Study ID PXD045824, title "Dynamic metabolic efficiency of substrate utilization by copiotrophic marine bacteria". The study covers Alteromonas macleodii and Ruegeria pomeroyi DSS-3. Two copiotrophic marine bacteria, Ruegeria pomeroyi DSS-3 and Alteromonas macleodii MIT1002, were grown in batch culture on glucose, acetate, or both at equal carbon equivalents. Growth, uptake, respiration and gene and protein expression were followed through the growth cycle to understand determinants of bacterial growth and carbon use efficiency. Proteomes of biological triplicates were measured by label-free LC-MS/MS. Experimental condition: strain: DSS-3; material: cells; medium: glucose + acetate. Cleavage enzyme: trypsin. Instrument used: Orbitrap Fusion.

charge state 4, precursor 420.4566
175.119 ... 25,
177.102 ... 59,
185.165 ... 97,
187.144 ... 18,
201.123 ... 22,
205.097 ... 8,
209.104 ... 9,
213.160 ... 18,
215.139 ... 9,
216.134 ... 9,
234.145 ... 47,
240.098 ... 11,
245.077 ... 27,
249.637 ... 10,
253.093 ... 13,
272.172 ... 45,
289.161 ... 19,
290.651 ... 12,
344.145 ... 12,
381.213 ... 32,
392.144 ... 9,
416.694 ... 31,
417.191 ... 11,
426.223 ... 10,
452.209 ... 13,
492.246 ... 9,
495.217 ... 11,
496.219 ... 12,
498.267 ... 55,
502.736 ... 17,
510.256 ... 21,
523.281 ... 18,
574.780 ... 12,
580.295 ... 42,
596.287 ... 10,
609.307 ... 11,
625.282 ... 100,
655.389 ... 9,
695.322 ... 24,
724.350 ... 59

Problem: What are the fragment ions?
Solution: 175.119 (y1+), 177.102 (a2+), 205.097 (b2+), 289.161 (y3+), 290.651 (y6++), 416.694 (y8++), 426.223 (y4+), 452.209 (y9++), 492.246 (y14+++), 502.736 (y10++), 580.295 (y6+), 695.322 (y7+)

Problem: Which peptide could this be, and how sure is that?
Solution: GFQQTLTAHDGPHGGR
Conf.: 99%

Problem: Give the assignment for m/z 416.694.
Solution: The signal at m/z 416.694 is annotated y8++: the last 8 residues (HDGPHGGR), charge 2+.

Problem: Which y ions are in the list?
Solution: y1, y3, y4, y6, y7, y8, y9, y10 and y14.

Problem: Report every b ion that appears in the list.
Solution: b2.

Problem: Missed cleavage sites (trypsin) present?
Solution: None.